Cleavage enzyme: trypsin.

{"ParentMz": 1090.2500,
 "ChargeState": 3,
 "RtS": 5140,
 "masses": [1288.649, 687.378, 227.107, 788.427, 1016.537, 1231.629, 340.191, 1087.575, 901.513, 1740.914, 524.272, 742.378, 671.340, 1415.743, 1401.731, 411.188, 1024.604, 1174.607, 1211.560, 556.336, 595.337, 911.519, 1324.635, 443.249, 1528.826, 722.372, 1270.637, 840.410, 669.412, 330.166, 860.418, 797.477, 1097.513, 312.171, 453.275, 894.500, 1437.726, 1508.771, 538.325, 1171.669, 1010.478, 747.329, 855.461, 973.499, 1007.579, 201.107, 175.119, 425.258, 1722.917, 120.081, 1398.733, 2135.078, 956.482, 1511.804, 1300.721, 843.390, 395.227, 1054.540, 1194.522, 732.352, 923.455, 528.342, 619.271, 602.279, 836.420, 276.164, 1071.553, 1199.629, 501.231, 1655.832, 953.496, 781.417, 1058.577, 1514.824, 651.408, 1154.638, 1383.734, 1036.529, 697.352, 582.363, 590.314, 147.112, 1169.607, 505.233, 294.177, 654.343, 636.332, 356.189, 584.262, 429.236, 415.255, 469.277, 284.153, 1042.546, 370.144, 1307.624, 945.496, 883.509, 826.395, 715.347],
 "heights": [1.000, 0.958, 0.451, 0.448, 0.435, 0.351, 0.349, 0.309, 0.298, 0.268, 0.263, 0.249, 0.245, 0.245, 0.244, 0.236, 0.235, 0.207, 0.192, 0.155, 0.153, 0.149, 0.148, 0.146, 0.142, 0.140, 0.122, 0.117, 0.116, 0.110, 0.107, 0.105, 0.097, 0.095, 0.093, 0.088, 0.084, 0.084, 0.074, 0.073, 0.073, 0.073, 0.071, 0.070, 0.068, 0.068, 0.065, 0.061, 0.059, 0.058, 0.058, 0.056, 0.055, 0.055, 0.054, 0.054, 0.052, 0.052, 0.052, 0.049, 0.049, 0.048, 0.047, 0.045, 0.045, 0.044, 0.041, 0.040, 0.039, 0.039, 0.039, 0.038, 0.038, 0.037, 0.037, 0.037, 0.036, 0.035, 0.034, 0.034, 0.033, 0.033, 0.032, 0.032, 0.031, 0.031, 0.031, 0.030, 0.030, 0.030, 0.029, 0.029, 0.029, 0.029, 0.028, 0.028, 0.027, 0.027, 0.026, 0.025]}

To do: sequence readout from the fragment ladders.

Given a precursor m/z of 1090.2500 and a charge of 3+, the neutral mass equals 3267.728 Da.

y-ion series, C-terminus onward, starting at 19.018 (water plus a proton):
y1 175.119: +156.101 = R
y2 276.164: +101.045 = T
y(n) 687.378: +411.214 = a stretch that the mass alone does not identify
y(n) 788.427: +101.049 = T
y(n) 901.513: +113.086 = L/I
y(n) 1016.537: +115.024 = D
y(n) 1087.575: +71.038 = A
y(n) 1174.607: +87.032 = S
y(n) 1231.629: +57.022 = G
y(n) 1288.649: +57.020 = G
y(n) 1401.731: +113.082 = L/I
y(n) 1514.824: +113.093 = L/I
y(n) 1740.914: +226.090 = possibly E + P (order not shown)
Between the last y ion and the whole peptide (MH+): 1527.82 = a stretch that the mass alone does not identify

For the b series, read from the N-terminus and start from a proton (1.007):
b(n) 330.166: +329.159 = a stretch that the mass alone does not identify
b(n) 443.249: +113.083 = L/I
b(n) 556.336: +113.087 = L/I
b(n) 669.412: +113.076 = L/I
b(n) 797.477: +128.065 = Q
b(n) 911.519: +114.042 = N
b(n) 1024.604: +113.085 = L/I
b(n) 1171.669: +147.065 = F
b(n) 1300.721: +129.052 = E
b(n) 1415.743: +115.022 = D
b(n) 1528.826: +113.083 = L/I

The steps fix {329.159}LLLQNLFEDL{226.090}LLGGSADLT{411.214}TR, where a mass stands for residues that they leave open. Read L as L or I.

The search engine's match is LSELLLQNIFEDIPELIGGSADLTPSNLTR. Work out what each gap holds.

329.159: LSE, 329.159 by calculation
226.090: PE, 226.095 by calculation
411.214: PSNL, 411.212 by calculation
The peptide's calculated mass is 3267.724 Da.

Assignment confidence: 99%
Assigned peaks: F immonium = 120.081 | y1 = 175.119 | y2 = 276.164 | b3 = 330.166 | a4 = 415.255 | b4 = 443.249 | LLQN internal = 469.277 | a5 = 528.342 | b5-H2O = 538.325 | b5 = 556.336 | b6-H2O = 651.408 | b6 = 669.412 | y6 = 687.378 | y7 = 788.427 | b7 = 797.477 | b8-NH3 = 894.500 | y8 = 901.513 | b8 = 911.519 | b9-NH3 = 1007.579 | y9 = 1016.537 | b9 = 1024.604 | y10 = 1087.575 | b10-NH3 = 1154.638 | b10 = 1171.669 | y11 = 1174.607 | y12 = 1231.629 | y13-H2O = 1270.637 | y13 = 1288.649 | b11 = 1300.721 | y14-H2O = 1383.734 | y14 = 1401.731 | b12 = 1415.743 | b13-NH3 = 1511.804 | y15 = 1514.824 | b13 = 1528.826 | y17-H2O = 1722.917 | y17 = 1740.914